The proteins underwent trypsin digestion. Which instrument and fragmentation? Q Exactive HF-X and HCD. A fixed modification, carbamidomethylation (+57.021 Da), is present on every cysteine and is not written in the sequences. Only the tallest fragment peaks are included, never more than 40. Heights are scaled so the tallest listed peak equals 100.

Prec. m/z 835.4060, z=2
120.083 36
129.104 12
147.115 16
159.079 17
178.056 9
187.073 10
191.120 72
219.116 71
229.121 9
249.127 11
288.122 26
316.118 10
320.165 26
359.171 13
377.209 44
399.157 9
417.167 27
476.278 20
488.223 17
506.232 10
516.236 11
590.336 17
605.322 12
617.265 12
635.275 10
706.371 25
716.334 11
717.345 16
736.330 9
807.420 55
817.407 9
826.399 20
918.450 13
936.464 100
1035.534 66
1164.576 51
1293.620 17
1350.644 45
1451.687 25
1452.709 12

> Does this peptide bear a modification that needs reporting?
None to report.

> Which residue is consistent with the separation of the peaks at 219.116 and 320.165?
The gap equals 101.049 and corresponds to threonine (T), which has a residue mass of 101.048.

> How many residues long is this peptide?
15 residues long.

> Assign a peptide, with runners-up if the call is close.
1. AFTGEEVETTEVTEK [confident]

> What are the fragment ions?
immonium F = 120.083 | y1-H2O = 129.104 | y1 = 147.115 | int TG = 159.079 | int GE = 187.073 | a2 = 191.120 | b2 = 219.116 | int EV = 229.121 | int FT = 249.127 | int TGE = 288.122 | int GEE = 316.118 | b3 = 320.165 | y3 = 377.209 | int TGEE = 417.167 | y4 = 476.278 | b5-H2O = 488.223 | b5 = 506.232 | y5 = 605.322 | b6-H2O = 617.265 | b6 = 635.275 | y6 = 706.371 | b7-H2O = 716.334 | y13-H2O 2+ = 717.345 | y7 = 807.420 | precursor-H2O 2+ = 826.399 | y8-H2O = 918.450 | y8 = 936.464 | y9 = 1035.534 | y10 = 1164.576 | y11 = 1293.620 | y12 = 1350.644 | y13 = 1451.687

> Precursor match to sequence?
+14.6 ppm, based on a calculated m/z of 835.3938.

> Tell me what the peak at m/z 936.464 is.
The peak at m/z 936.464 is y8: the last 8 residues (ETTEVTEK), charge 1+.